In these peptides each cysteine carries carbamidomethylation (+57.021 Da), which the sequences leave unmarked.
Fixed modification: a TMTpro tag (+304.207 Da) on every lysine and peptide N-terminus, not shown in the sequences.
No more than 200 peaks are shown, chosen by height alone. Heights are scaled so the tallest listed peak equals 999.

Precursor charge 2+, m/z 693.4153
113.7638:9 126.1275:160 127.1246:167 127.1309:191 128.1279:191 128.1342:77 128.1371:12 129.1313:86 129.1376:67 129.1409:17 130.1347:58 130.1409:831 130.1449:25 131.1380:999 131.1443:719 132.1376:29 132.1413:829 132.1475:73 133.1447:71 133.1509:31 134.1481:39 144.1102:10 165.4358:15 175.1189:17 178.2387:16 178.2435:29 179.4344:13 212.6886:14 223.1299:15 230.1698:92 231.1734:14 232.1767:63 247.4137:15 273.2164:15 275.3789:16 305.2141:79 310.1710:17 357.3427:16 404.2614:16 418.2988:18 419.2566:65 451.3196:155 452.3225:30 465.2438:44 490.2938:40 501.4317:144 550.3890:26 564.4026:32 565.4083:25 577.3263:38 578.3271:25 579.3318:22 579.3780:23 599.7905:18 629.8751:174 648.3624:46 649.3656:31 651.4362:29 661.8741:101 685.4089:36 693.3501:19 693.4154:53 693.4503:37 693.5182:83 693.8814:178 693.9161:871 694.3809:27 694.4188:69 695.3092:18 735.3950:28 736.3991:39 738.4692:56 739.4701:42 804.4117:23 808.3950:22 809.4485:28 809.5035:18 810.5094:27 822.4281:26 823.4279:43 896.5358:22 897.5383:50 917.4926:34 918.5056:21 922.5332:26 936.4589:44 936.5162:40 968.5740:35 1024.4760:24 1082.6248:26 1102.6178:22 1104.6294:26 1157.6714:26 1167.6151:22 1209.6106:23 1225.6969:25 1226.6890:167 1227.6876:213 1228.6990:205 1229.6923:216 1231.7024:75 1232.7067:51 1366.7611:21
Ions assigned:
  451.3196 y(1)
  564.4026 y(2)
  651.4362 y(3)
  738.4692 y(4)
  809.5035 y(5)
  896.5358 y(6)
  419.2566 b(1)
  490.2938 b(2)
  577.3263 b(3)
  648.3624 b(4)
  735.3950 b(5)
  822.4281 b(6)
  804.4117 b(6)-H2O
  917.4926 b(7)-H2O
  693.4154 prec++
  305.2141 whole tag
  126.1275 tag reporter
  127.1246 tag reporter
  127.1309 tag reporter
  128.1279 tag reporter
  128.1342 tag reporter
  128.1371 tag reporter
  129.1313 tag reporter
  129.1376 tag reporter
  129.1409 tag reporter
  130.1347 tag reporter
  130.1409 tag reporter
  130.1449 tag reporter
  131.1380 tag reporter
  131.1443 tag reporter
  132.1376 tag reporter
  132.1413 tag reporter
  132.1475 tag reporter
  133.1447 tag reporter
  133.1509 tag reporter
  134.1481 tag reporter
  452.3225 y(1) 13C
  565.4083 y(2) 13C
  578.3271 b(3) 13C
  649.3656 b(4) 13C
  739.4701 y(4) 13C
Likeliest peptide: NASASSLK
Posterior probability: 0.99
Mods: only the fixed ones
Monoisotopic mass: 1384.8171 Da
Share of listed intensity explained: 59%
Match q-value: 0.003
Source protein: Fascin (FSCN1, Q16658)
Species: Homo sapiens
Precursor neutral mass: 1384.816 Da
Cleavage: one end was not made by the enzyme
Order not fixed by the main ion series: none

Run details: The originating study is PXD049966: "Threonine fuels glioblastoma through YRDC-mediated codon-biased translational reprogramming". The biological source of the sample is Homo sapiens. Recorded for this sample: strain: GSC456; material: glioblastoma stem cells; health: glioblastoma; fraction: 04. Cleavage enzyme: trypsin. MS/MS on Orbitrap Fusion Lumos, fragmentation by HCD.